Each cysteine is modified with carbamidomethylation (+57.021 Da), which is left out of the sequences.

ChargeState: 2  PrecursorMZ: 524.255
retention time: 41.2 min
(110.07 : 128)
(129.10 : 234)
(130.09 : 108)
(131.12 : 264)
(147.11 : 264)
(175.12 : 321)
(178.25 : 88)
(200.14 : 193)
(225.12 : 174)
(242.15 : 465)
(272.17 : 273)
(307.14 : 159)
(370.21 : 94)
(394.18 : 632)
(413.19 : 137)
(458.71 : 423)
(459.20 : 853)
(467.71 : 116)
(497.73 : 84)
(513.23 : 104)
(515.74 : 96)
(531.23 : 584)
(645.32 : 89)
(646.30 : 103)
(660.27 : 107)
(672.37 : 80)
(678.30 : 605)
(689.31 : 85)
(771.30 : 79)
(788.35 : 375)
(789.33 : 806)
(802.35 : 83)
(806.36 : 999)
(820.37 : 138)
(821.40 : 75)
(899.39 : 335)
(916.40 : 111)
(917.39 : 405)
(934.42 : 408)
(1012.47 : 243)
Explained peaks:
ion	m/z
immonium H	110.07
y1-H2O	129.10
y1-NH3	130.09
y1	147.11
b2-NH3	225.12
b2	242.15
y2	307.14
b3	370.21
y3	394.18
int(QFH)	413.19
y7-H2O++	458.71
y7-NH3++	459.20
y7++	467.71
y4-H2O	513.23
p-NH3++	515.74
y4	531.23
y5	678.30
y6-H2O	788.35
y6-NH3	789.33
y6	806.36
y7-H2O	916.40
y7-NH3	917.39
y7	934.42
Candidates, best first:
1. IQQFHSCK, probability 99%
Modifications: only the fixed ones
Elemental formula: C45H70N14O13S
Share of listed intensity explained: 76%
Cleavages seen: 7 of 7
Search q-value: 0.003
Source protein: DJ-1/PfpI domain-containing protein (g.25156, A0A1B6FG62)
Position in protein: 46-53
Neutral mass: 1046.495 Da
Cleavage: one end was not made by the enzyme

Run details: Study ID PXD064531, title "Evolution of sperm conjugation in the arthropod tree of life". Protein cleavage by trypsin. Instrument for these spectra: Orbitrap Fusion Lumos.